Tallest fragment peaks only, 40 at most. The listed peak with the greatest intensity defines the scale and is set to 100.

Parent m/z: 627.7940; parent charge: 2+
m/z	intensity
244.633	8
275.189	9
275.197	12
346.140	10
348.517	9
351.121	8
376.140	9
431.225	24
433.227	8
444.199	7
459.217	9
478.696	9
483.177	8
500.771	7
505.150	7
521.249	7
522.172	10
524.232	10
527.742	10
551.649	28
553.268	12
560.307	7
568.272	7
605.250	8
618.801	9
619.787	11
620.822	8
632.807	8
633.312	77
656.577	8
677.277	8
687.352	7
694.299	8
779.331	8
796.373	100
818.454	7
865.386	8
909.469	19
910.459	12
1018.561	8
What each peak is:
y5: 633.312
y6 +Y: 796.373
y7 +L: 909.469
b3 +Q[-17.0265]SF: 346.140
b4 +L: 459.217
b7 +YNE: 865.386
b5-NH3: 605.250
a4: 431.225
p-H2O++: 618.801
ID: Q[-17.0265]SFLYNEDKK 20%; else PM[+15.9949]TLGYWNTR 5%

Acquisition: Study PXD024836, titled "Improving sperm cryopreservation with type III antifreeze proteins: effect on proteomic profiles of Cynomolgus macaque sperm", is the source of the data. Digest: trypsin. MS/MS acquired on timsTOF Pro.